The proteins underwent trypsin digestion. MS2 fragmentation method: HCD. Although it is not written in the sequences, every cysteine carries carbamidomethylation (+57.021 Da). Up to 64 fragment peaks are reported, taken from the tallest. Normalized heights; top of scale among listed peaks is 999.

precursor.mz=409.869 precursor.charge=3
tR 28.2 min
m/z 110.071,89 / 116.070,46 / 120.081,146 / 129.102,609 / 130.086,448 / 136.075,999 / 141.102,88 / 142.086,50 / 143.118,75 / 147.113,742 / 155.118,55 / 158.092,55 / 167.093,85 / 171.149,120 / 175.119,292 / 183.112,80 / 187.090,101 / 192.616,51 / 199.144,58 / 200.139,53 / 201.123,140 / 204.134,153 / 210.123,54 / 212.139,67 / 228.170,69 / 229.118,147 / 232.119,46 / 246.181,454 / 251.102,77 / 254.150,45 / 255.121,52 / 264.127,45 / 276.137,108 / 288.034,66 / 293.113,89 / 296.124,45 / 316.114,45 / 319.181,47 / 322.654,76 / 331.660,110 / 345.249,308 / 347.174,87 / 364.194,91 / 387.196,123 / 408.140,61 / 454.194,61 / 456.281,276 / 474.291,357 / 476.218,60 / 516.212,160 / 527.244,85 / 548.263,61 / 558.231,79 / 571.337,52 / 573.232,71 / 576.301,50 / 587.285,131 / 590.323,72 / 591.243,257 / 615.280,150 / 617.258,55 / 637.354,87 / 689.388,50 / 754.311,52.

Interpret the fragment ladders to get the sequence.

A neutral mass of 1226.585 Da follows from the precursor at m/z 409.869 with charge 3+.

y fragments, read from the C-terminus, starting with one water and one proton (19.018):
y1 147.113: +128.095 = K
y2 246.181: +99.068 = V
y3 345.249: +99.068 = V
y4 474.291: +129.042 = E
y5 637.354: +163.063 = Y
MH+ - last y ion: 590.24 = a gap, not read here

With a proton (1.007) as the starting point, the b ladder from the N-terminus reads:
b2 276.137: +275.130 = a gap (could be F + Q, or K + M(+15.99), in either order)
b3 347.174: +71.037 = A
b4 476.218: +129.044 = E
b5 591.243: +115.025 = D
b6 754.311: +163.068 = Y

Together the steps give {275.130}AEDYEVVK, with each open stretch written as its mass.

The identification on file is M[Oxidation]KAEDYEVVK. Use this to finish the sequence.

275.130: M[Oxidation]K, 275.130 by calculation
The whole peptide comes to 1226.585 Da, against 1226.585 measured.

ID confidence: 0.99
Ions assigned: y1-18 at 129.10 | y1-17 at 130.09 | immonium Y at 136.08 | y1 at 147.11 | int. VV-28 at 171.15 | int. VV at 199.14 | int. KA at 200.14 | int. EV-28 at 201.12 | b2-64 at 212.14 | y2-18 at 228.17 | int. EV at 229.12 | y2 at 246.18 | b2 at 276.14 | int. YE at 293.11 | b5(2+) at 296.12 | int. AED at 316.11 | y5(2+) at 319.18 | y3 at 345.25 | b3 at 347.17 | int. EDY at 408.14 | y4-18 at 456.28 | y4 at 474.29 | b4 at 476.22 | b5-64 at 527.24 | b5-18 at 573.23 | b5 at 591.24 | y5 at 637.35 | b6 at 754.31